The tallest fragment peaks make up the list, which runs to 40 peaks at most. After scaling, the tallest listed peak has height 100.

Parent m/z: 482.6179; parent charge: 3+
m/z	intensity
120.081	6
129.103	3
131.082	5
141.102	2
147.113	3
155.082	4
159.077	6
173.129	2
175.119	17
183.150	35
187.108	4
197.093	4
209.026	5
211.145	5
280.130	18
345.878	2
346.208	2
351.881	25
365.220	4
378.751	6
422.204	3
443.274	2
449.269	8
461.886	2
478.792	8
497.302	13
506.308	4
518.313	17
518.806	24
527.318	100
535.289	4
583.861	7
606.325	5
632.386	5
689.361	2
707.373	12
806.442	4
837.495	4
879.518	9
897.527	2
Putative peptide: [-17.0265]-QAPIPAELRGVRR
Certainty: 0.99
Not ruled out: none
Molecular formula: C63H108N22O17
Monoisotopic mass: 1444.8263 Da
Mass error: +3.9 ppm
Matched intensity: 63%
Cleavages seen: 7 of 12
From protein: Chloride intracellular channel protein 3 (CLIC3, O95833)
Location: 192-204
Precursor neutral mass: 1444.832 Da
Fragment assignments:
120.081	6	none
129.103	3	none
131.082	5	none
141.102	2	none
147.113	3	none
155.082	4	a2+
159.077	6	none
173.129	2	none
175.119	17	y1+
183.150	35	internal-PI-CO
187.108	4	none
197.093	4	none
209.026	5	none
211.145	5	internal-PI
280.130	18	b3+
345.878	2	none
346.208	2	none
351.881	25	none
365.220	4	none
378.751	6	y6++
422.204	3	none
443.274	2	y7++
449.269	8	none
461.886	2	none
478.792	8	y8++
497.302	13	none
506.308	4	none
518.313	17	y9-H2O++
518.806	24	y9-NH3++
527.318	100	y9++
535.289	4	none
583.861	7	y10++
606.325	5	none
632.386	5	y11++
689.361	2	none
707.373	12	none
806.442	4	none
837.495	4	none
879.518	9	none
897.527	2	none

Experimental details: The sample analysed here came from Homo sapiens. Sample conditions: material: stimulated saliva; extract: LysC and trypsin digest; method: nano-LC C18 reversed phase, Q Exactive HF, top12 DDA HCD. The protein sample was treated with trypsin for digestion. Fragmentation used: HCD.